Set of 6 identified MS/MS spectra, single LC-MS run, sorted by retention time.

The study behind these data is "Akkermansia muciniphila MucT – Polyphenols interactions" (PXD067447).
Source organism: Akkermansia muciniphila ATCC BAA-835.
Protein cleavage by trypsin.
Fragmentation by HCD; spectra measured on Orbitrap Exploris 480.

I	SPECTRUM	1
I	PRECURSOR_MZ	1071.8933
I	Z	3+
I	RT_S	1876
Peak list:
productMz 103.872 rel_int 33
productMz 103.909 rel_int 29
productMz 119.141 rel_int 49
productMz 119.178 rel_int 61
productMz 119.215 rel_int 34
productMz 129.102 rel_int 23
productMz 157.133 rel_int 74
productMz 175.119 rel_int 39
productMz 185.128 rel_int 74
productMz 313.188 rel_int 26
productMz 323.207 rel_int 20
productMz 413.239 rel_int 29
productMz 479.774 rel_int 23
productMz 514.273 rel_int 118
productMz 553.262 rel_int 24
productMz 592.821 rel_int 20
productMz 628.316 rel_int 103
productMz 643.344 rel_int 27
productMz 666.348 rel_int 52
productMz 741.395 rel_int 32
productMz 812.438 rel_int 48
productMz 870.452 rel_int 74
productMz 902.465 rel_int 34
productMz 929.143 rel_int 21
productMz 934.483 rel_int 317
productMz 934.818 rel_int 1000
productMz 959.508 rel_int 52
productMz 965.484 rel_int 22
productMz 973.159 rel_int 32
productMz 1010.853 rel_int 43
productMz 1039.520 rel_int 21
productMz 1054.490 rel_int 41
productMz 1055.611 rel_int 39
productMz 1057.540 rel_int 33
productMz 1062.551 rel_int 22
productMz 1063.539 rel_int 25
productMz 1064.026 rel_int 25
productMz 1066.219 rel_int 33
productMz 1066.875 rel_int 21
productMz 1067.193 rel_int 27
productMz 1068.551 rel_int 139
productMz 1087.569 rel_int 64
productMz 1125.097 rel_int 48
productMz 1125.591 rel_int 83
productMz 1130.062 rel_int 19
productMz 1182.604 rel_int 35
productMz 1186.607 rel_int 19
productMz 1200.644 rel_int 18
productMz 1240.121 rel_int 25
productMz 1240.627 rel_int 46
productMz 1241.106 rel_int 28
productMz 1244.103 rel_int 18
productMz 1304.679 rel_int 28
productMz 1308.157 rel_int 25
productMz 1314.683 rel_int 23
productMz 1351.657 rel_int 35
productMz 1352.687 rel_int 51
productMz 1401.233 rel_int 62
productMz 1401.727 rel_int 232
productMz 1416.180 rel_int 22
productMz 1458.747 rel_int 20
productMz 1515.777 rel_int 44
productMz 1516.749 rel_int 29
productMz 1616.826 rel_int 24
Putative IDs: {"AIIDPPKDDIPVAEPVEETPETAAAALRER": "90%"}
Measured neutral mass: 3212.658 Da | Stretches of unproven order: A1-I2, P6-K7, P11-E14, P15-E18, T22-E29
Fragment matches: 1068.551 y20++ | 1125.591 y21++ M+1 | 185.128 b2 | 157.133 a2 | 870.452 y16++ | 1087.569 y10 | 1401.233 y26++ | 666.348 int(PPKDDI) | 1352.687 y25++ | 1125.097 y21++ | 1240.627 y23++ M+1 | 175.119 y1 | 1182.604 y22++ | 1066.219 parent-NH3+++ | 413.239 b4 | 1241.106 b24-H2O++ | 643.344 y12++ | 1240.121 y23++ | 1064.026 b20++ | 553.262 int(PPKDD) | 479.774 y9++ | 965.484 b9 | 1458.747 y27++ | 323.207 int(PPK) | 592.821 y11++

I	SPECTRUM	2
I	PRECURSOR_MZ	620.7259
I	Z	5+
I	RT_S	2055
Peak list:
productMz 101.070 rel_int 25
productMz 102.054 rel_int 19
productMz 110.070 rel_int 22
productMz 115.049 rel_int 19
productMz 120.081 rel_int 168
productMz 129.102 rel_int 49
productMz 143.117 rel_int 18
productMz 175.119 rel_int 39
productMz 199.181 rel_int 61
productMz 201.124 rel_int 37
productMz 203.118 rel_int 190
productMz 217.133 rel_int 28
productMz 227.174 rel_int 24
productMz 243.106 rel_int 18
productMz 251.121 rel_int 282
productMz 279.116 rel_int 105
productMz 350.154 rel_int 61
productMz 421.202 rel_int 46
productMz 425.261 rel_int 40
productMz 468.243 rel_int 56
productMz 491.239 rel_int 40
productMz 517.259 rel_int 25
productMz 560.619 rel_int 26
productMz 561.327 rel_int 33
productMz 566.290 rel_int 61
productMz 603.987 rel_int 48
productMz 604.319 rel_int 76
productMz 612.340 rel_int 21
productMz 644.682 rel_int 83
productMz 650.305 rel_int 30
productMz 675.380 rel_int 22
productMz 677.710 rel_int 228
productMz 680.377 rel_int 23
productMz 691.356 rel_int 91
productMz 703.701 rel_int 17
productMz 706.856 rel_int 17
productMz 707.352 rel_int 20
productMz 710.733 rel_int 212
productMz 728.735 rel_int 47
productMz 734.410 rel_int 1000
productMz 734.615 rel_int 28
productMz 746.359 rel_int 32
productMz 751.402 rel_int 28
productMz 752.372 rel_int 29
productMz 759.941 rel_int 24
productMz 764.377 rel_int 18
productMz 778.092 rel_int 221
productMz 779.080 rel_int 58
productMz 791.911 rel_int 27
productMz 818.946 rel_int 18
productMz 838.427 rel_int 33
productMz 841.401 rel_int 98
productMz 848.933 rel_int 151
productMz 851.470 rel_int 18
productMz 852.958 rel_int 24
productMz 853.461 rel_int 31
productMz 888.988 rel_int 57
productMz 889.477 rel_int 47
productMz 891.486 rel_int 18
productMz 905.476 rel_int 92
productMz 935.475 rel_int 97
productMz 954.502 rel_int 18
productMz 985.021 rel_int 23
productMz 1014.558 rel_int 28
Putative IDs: {"HGAGKIPFVRMEASTNLIGGQPFSIANMR": "90%"}
Measured neutral mass: 3098.593 Da | Stretches of unproven order: H1-T15, I18-Q21, A26-M28
Fragment matches: 120.081 F immonium | 848.933 b16++ | 935.475 y8 | 905.476 b17++ | 691.356 y6 | 604.319 y5 | 566.290 b16+++ | 468.243 y8++ | 603.987 b17+++ | 491.239 y4 | 175.119 y1 | 838.427 y7 | 791.911 b15++ | 101.070 Q immonium | 110.070 H immonium | 102.054 E immonium

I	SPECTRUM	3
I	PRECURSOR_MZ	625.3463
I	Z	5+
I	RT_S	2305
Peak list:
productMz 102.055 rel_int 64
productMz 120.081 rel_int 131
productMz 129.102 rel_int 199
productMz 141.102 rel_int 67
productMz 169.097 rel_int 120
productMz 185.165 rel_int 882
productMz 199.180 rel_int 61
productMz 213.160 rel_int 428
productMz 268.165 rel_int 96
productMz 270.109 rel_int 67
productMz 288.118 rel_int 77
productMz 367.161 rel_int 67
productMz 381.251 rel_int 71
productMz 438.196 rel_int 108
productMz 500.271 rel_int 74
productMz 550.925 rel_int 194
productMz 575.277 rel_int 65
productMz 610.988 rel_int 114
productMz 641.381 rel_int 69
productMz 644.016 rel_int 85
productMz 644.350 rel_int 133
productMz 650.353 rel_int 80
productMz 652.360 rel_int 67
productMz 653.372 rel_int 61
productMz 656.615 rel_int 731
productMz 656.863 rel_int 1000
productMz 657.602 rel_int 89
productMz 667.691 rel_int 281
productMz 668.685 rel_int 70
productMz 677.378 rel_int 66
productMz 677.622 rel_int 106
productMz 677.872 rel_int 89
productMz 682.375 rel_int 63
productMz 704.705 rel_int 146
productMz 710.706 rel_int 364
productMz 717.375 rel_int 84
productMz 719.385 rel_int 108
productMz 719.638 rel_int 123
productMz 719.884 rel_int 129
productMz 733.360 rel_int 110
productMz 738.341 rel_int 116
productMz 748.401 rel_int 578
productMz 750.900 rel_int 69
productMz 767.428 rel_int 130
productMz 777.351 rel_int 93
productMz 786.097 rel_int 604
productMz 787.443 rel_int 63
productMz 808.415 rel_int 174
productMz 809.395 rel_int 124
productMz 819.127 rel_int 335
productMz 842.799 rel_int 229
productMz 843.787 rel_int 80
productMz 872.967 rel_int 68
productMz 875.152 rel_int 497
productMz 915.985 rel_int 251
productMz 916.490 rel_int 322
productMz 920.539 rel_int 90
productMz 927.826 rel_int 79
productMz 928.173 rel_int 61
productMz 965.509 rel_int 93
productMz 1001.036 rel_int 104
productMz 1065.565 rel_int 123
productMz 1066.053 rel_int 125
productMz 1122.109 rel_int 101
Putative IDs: {"LVEGTPAVILEAVSKDEANAAKAKLEEAGAK": "90%"}
Measured neutral mass: 3121.695 Da | Stretches of unproven order: L1-V2, G4-T5, S14-K15, E17-K24, L25-K31
Fragment matches: 185.165 a2 | 786.097 y23+++ | 748.401 y22+++ | 875.152 y26+++ | 213.160 b2 | 710.706 y21+++ | 819.127 y24+++ | 916.490 y18++ M+1 | 667.691 y20+++ | 915.985 y18++ | 842.799 y25+++ | 129.102 y1-H2O | 808.415 y16++ | 644.350 y19+++ M+1 | 767.428 b8 | 1065.565 y21++ | 169.097 int(PA) | 610.988 y18+++ | 1001.036 y20++ | 1122.109 y22++ | 268.165 int(PAV) | 965.509 y19++ | 677.872 y14-NH3++ | 644.016 y19+++ | 717.375 y7 | 650.353 b7-H2O | 927.826 y28+++ | 288.118 int(EGT) | 500.271 b5 | 381.251 int(PAVI) | 750.900 y15++ | 141.102 int(PA-CO) | 270.109 int(EGT-H2O) | 677.378 y14-H2O++ | 102.055 E immonium

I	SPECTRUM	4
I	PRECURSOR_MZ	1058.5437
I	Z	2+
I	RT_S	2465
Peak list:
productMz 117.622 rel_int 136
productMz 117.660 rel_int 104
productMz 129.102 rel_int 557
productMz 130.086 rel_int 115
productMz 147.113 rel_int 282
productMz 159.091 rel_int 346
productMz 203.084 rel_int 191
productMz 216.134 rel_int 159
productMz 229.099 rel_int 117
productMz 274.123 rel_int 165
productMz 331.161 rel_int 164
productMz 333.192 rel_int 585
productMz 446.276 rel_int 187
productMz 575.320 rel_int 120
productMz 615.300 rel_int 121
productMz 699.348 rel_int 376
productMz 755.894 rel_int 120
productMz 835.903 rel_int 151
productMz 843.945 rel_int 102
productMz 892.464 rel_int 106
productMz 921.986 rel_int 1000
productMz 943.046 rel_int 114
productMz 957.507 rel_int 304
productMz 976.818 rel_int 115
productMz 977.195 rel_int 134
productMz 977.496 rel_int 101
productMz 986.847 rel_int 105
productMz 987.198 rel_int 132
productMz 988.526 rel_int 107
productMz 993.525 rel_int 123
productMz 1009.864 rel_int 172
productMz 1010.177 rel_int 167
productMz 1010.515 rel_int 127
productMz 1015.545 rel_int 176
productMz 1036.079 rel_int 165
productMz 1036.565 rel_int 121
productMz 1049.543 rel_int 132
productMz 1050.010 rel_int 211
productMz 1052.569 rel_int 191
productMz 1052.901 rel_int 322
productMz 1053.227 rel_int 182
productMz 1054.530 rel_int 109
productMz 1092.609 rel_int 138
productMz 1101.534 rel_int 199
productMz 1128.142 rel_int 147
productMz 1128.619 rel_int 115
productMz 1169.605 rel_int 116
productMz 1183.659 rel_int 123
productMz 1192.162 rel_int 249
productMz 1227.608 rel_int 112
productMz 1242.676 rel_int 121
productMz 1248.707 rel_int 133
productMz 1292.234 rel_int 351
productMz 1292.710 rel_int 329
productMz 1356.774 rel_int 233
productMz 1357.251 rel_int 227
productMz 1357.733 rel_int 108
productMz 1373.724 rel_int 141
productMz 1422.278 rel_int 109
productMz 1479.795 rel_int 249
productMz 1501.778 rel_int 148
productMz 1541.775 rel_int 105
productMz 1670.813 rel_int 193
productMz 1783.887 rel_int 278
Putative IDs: {"MAAPMIQMARPTIEELWK": "99%"}
Measured neutral mass: 2115.073 Da | Stretches of unproven order: M1-A2, P4-I6, A9-R10, P11-E14
Fragment matches: 921.986 y15++ | 333.192 y2 | 129.102 y1-H2O | 159.091 W immonium | 957.507 y16++ | 147.113 y1 | 1783.887 b16 | 1050.010 parent-NH3++ | 1101.534 b10 | 1670.813 b15 | 203.084 b2 | 446.276 y3 | 1015.545 y8 | 274.123 b3 | 835.903 b15++ | 1501.778 y12 | 1373.724 y11 | 1049.543 parent-H2O++ | 615.300 b6 | 1242.676 y10 | 575.320 y4 | 229.099 int(PM) | 130.086 y1-NH3 | 892.464 b16++ | 1541.775 b14

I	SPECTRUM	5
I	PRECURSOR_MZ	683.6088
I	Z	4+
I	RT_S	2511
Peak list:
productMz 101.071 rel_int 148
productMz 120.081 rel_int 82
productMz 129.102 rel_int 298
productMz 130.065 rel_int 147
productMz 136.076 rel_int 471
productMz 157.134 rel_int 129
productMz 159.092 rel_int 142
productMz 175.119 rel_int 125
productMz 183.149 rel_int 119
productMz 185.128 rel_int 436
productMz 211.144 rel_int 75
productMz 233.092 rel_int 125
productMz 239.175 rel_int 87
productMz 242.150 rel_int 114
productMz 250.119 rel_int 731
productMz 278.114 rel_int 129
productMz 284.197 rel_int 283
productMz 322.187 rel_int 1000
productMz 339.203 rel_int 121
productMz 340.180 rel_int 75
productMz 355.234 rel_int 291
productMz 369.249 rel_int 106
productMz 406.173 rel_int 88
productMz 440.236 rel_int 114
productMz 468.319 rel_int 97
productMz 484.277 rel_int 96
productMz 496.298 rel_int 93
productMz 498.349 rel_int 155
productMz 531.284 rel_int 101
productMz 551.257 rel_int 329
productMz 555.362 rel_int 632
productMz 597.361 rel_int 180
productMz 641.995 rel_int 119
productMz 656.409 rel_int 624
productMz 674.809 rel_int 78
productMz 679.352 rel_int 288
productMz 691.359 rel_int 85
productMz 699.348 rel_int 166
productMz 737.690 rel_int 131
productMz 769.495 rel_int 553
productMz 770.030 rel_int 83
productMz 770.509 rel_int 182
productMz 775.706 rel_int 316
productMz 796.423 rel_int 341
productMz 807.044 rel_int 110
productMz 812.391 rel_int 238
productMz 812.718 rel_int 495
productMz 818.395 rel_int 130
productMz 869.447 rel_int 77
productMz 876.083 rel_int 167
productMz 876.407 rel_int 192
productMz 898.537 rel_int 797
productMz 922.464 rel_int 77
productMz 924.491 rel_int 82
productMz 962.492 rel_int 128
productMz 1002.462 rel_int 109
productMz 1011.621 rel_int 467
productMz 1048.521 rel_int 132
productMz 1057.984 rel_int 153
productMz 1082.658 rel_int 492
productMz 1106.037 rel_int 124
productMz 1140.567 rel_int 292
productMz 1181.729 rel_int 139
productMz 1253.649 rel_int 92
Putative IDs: {"KLDGGPLDWSAPIQLSEDAEIHLAR": "90%"}
Measured neutral mass: 2730.406 Da | Stretches of unproven order: K1-D8, W9-A11, P12-I13, L15-E17, D18-I21, H22-A24
Fragment matches: 796.423 b8 | 1140.567 b11 | 679.352 parent-NH3++++ | 101.071 Q immonium | 159.092 W immonium | 175.119 y1 | 339.203 b3-H2O | 531.284 y14+++ | 496.298 y4 | 1253.649 y11 | 691.359 y12++ | 924.491 y8
Another precursor seems to contribute: IAVALELTGPLLR (2+, m/z 683.43): 185.128 b2 | 284.197 b3 | 355.234 b4 | 468.319 b5 | 555.362 y5 | 597.361 b6 | 656.409 y6 | 769.495 y7 | 898.537 y8 | 1011.621 y9 | 1082.658 y10 | 1181.729 y11

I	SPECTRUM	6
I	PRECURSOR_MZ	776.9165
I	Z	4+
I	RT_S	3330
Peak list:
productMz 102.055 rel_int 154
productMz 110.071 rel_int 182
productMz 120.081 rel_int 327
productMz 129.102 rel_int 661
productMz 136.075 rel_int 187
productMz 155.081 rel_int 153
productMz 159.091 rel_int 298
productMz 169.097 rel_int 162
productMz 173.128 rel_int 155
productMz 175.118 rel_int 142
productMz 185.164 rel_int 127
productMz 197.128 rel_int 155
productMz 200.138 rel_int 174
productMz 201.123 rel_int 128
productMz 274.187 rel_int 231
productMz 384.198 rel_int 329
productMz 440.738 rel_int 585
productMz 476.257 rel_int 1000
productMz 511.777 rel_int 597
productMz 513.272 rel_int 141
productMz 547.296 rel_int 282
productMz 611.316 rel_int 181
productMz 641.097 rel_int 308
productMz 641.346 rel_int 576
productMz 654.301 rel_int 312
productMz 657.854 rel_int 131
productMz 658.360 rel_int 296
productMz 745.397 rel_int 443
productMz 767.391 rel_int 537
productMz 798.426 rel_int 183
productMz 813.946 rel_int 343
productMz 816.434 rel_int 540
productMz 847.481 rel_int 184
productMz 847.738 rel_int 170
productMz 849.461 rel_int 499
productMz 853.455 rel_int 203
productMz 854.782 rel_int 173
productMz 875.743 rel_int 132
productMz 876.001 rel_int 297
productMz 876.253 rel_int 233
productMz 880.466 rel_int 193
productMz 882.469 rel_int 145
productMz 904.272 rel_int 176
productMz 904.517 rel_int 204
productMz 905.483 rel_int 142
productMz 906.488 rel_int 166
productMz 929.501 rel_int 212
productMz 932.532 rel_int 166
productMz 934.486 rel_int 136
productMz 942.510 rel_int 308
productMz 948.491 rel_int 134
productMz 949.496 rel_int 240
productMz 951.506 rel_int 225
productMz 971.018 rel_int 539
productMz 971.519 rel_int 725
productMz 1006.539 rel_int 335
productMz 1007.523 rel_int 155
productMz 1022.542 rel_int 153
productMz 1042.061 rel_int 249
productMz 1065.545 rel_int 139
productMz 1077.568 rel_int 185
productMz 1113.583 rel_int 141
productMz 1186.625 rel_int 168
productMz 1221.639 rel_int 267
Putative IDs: {"HMVTNALLAAAAGWAAGLAKEQIASGLNQAR": "99%"}
Measured neutral mass: 3103.637 Da | Stretches of unproven order: H1-A6, A16-A19, E21-Q22, G26-A30
Fragment matches: 476.257 b9++ | 971.519 y19++ M+1 | 511.777 b10++ | 440.738 b8++ | 641.346 y6-NH3 | 816.434 y8 | 971.018 y19++ | 767.391 b7 | 849.461 y17++ | 745.397 y7 | 813.946 y16++ | 1006.539 y20++ | 384.198 b7++ | 654.301 b6 | 942.510 y18++ | 159.091 W immonium | 658.360 y6 | 547.296 b11++ | 1221.639 b13 | 1042.061 y21++ | 951.506 b9 | 929.501 y9 | 880.466 b8 | 1077.568 y22++ | 798.426 y8-H2O | 110.071 H immonium | 611.316 b13++ | 200.138 int(AK) | 1186.625 y11 | 173.128 int(VT-CO) | 102.055 E immonium | 1022.542 b10 | 175.118 y1 | 934.486 b9-NH3 | 657.854 y12++ | 201.123 int(VT)